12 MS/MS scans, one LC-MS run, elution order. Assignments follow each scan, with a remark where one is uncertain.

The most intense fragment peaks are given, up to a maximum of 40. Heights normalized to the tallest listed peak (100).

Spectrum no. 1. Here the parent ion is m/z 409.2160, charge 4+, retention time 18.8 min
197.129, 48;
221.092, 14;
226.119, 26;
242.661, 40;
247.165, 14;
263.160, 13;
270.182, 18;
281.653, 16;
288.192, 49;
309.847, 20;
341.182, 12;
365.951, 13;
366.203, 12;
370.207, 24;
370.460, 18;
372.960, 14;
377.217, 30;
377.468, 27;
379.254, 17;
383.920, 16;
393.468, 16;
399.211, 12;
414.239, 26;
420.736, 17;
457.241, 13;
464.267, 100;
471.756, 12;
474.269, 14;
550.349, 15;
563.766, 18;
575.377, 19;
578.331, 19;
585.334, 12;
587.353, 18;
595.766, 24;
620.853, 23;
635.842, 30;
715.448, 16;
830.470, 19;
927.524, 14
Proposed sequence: M(+15.99)M(+15.99)VANKPDKIQQAK, 0.99
Mods: oxidation on M1 and oxidation on M2; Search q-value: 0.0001; Order taken from the database: M1-V3, N5-K6, Q11-K14
Identified fragments: 474.27 (y4), 587.35 (y5), 715.45 (y6), 830.47 (y7), 927.52 (y8), 464.27 (y8++), 309.85 (y8+++), 585.33 (y10++), 620.85 (y11++), 414.24 (y11+++), 457.24 (y4-NH3), 341.18 (int. KPD), 370.21 (int. IQQ)

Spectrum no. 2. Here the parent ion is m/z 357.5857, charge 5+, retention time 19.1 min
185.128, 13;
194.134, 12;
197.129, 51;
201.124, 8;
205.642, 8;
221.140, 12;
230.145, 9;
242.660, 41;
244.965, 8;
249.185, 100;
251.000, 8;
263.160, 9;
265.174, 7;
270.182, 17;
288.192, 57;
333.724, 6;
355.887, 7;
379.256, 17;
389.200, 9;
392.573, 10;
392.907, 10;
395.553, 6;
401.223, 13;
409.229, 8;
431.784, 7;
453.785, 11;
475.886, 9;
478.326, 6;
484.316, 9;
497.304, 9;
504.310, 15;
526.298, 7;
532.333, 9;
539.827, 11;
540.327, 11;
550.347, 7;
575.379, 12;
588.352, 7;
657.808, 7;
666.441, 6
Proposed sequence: IVKEPTSHDNKDIC(+57.02)K, 0.60
Identified fragments: 389.20 (y6++), 657.81 (y11++)

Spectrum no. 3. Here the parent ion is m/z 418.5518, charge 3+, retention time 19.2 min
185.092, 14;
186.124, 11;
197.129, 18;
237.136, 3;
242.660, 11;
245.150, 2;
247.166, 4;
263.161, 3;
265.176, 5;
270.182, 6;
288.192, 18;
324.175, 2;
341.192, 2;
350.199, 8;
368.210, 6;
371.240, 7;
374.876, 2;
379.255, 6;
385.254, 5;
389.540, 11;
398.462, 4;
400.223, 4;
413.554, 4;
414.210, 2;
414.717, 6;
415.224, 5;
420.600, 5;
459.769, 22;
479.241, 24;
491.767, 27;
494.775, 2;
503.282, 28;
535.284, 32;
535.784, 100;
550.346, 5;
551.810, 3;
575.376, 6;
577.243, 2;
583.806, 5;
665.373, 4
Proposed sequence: SPSPRPNM(+15.99)PVR, 0.85
Mods: oxidation on M8; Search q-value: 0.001; Order taken from the database: P4-M8, P9-R11
Identified fragments: 371.24 (y3), 186.12 (y3++), 491.77 (y8++), 535.28 (y9++), 583.81 (y10++), 389.54 (y10+++), 185.09 (b2), 665.37 (y6-CH4SO), 459.77 (y8-CH4SO++), 503.28 (y9-CH4SO++), 551.81 (y10-CH4SO++), 341.19 (int. SPR)

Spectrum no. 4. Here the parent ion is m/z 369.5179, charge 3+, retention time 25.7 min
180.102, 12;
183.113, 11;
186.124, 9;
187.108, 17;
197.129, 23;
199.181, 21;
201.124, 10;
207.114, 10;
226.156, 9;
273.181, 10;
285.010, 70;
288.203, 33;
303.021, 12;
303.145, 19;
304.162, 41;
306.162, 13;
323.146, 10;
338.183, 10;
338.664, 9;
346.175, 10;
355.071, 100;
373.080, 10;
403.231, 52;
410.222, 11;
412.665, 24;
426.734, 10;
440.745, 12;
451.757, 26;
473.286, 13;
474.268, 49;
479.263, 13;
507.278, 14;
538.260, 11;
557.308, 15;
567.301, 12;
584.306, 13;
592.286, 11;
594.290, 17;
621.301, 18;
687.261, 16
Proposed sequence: GQHFYAVER, 0.99
Mods: none; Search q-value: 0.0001; Order taken from the database: G1-H3, F4-Y5, E8-R9
Identified fragments: 304.16 (y2), 403.23 (y3), 474.27 (y4), 323.15 (b3)

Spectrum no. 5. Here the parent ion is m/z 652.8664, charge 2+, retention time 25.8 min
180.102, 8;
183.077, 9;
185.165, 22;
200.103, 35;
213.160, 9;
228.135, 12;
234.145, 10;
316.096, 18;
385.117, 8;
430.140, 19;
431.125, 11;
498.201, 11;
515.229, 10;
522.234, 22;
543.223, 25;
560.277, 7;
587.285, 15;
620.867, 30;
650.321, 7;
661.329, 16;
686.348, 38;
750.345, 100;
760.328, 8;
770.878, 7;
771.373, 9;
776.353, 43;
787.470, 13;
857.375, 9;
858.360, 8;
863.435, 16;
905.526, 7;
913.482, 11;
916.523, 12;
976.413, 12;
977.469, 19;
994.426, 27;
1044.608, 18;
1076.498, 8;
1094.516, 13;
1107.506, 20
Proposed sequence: LM(+15.99)KELEEIRK, 0.90
Mods: oxidation on M2; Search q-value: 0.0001; Order taken from the database: L1-M2, L5-K10
Identified fragments: 787.47 (y6), 916.52 (y7), 1044.61 (y8), 620.87 (p-CH4SO++)

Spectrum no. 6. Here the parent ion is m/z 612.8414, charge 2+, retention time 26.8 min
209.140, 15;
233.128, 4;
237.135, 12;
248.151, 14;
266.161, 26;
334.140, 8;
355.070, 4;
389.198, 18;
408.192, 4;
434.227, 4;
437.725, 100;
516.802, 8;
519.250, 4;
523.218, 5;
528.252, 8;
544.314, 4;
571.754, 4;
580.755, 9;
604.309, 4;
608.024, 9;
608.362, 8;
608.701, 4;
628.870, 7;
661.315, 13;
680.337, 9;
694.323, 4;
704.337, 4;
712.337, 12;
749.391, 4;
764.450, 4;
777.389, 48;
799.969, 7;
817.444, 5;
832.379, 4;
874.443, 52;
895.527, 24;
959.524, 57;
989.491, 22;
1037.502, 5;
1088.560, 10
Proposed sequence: HKPLLIDM(+15.99)NK, 0.99
Mods: oxidation on M8; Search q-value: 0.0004; Order taken from the database: P3-L4, M8-K10
Identified fragments: 408.19 (y3), 523.22 (y4), 749.39 (y6), 959.52 (y8), 544.31 (y9++), 266.16 (b2), 895.53 (y8-CH4SO), 248.15 (b2-H2O)
Likely interfering peptide: HVGDLGNVTADK (2+), giving 237.14 (b2), 434.23 (y4), 817.44 (y8), 989.49 (y10), 1088.56 (y11)

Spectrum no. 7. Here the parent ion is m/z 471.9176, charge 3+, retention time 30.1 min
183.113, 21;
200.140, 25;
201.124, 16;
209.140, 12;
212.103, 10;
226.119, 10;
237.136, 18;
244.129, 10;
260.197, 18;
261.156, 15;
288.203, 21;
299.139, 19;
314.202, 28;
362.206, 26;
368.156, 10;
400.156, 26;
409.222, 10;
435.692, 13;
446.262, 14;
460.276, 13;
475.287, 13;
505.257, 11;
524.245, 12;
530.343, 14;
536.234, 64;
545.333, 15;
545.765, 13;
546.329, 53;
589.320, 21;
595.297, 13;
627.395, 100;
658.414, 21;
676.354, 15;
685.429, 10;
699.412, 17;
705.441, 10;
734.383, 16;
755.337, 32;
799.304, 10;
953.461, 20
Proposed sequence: YYDKNAIAITNK, 0.90
Mods: none; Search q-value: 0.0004; Order taken from the database: Y1-A6, N11-K12
Identified fragments: 261.16 (y2), 362.21 (y3), 475.29 (y4), 546.33 (y5), 755.34 (b6), 244.13 (y2-NH3), 299.14 (a2)

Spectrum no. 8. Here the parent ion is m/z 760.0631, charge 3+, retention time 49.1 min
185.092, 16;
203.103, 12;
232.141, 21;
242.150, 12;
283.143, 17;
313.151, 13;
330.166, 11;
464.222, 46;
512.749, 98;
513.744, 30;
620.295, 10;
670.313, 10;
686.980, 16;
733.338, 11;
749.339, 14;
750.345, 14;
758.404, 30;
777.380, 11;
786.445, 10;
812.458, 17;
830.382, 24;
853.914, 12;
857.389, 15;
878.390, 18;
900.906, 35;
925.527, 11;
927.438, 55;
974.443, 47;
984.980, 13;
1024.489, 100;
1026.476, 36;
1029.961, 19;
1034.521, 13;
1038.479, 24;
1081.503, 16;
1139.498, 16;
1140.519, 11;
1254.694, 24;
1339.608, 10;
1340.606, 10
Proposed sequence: IQKELAEITLDPPPNC(+57.02)SAGPK, 0.90
Mods: carbamidomethylation on C16; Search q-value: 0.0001; Order taken from the database: I1-Q2, K3-E7, T9-D11, N15-K21
Identified fragments: 733.34 (y7), 830.38 (y8), 927.44 (y9), 464.22 (y9++), 1024.49 (y10), 512.75 (y10++), 242.15 (b2), 812.46 (b7), 925.53 (b8), 1254.69 (b11), 313.15 (int. SAGP), 330.17 (int. TLD)

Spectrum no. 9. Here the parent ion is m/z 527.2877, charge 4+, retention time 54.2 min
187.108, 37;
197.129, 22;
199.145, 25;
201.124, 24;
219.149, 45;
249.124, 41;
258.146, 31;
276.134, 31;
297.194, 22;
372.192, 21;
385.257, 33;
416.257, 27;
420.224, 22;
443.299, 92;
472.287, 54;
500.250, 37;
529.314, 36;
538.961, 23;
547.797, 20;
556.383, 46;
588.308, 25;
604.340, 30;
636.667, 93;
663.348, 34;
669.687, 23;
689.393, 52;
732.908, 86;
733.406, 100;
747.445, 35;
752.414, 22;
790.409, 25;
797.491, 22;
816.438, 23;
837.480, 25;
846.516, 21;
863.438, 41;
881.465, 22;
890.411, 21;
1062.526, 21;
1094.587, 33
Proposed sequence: VVFEQTKVIADNVKDWSK, 0.90
Mods: none; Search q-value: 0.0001; Order taken from the database: F3-E4, T6-V8, A10-V13, K14-D15, W16-K18
Identified fragments: 420.22 (y3), 663.35 (y5), 1062.53 (y9), 588.31 (y10++), 752.41 (y13++), 816.44 (y14++), 636.67 (y16+++), 669.69 (y17+++), 199.15 (b2)

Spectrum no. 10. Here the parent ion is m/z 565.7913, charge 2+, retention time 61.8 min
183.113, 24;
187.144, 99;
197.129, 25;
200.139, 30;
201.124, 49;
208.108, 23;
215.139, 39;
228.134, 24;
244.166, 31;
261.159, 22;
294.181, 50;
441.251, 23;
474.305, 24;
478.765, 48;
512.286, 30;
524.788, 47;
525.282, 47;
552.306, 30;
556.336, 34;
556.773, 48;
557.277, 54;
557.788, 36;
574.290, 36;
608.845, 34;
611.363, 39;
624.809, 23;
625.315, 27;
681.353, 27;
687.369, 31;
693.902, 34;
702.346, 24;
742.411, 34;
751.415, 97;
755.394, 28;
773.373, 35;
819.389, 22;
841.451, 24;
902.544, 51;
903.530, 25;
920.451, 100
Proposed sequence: QPFM(+15.99)VAFFK, 0.99
Mods: oxidation on M4; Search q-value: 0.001; Order taken from the database: Q1-M4, F8-K9
Identified fragments: 294.18 (y2), 441.25 (y3), 512.29 (y4), 611.36 (y5), 208.11 (b2-H2O), 819.39 (b7-H2O), 556.77 (p-H2O++), 557.28 (p-NH3++)

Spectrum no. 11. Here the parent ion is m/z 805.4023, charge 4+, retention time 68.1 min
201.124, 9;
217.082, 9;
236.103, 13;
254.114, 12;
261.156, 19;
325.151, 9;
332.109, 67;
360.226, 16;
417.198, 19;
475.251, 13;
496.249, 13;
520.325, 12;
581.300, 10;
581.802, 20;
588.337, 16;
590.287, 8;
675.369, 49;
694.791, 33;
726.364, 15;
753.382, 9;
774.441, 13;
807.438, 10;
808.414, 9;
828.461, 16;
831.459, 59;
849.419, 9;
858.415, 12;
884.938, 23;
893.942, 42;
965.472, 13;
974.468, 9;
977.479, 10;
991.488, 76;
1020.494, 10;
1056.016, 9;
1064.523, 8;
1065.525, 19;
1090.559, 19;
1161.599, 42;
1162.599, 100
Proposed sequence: M(+15.99)FKGPEKDIEFIYTAPSSAVC(+57.02)GVSLDVGGK, 0.90
Mods: oxidation on M1 and carbamidomethylation on C21; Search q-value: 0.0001; Order taken from the database: M1-I12, Y13-T14, P16-S18, G28-K30
Identified fragments: 261.16 (y3), 360.23 (y4), 475.25 (y5), 588.34 (y6), 675.37 (y7), 774.44 (y8), 831.46 (y9), 991.49 (y10), 496.25 (y10++), 1090.56 (y11), 1161.60 (y12), 581.30 (y12++), 726.36 (b12++), 858.42 (b14++), 893.94 (b15++), 974.47 (y10-NH3), 849.42 (b14-H2O++), 884.94 (b15-H2O++), 977.48 (b17-NH3++), 1020.49 (b18-H2O++), 1056.02 (b19-H2O++), 201.12 (int. SL)

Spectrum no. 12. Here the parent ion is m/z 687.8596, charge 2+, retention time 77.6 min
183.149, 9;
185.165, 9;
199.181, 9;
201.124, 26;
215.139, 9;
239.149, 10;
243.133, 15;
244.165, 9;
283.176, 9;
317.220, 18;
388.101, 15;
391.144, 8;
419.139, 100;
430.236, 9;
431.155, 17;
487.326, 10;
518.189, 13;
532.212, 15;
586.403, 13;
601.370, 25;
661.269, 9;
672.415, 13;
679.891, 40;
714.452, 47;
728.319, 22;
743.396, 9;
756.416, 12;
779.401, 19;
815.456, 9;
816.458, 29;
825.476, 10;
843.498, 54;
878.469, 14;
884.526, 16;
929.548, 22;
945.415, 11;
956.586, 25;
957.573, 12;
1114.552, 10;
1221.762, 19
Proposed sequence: (-17.03)-QFC(+57.02)LELNGLAVK, 0.99
Mods: cyclisation to pyroglutamate on the N-terminus and carbamidomethylation on C3; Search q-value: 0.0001; Order taken from the database: Q1-C3, A10-K12
Identified fragments: 317.22 (y3), 487.33 (y5), 601.37 (y6), 714.45 (y7), 843.50 (y8), 956.59 (y9), 419.14 (b3), 661.27 (b5), 945.42 (b8), 825.48 (y8-H2O), 391.14 (a3), 215.14 (int. LE-CO), 243.13 (int. LE)

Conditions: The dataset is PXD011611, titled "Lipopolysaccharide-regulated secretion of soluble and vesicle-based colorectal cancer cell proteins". Material from Homo sapiens was analysed. The digesting enzyme was trypsin. MS/MS on Q Exactive, fragmentation by HCD.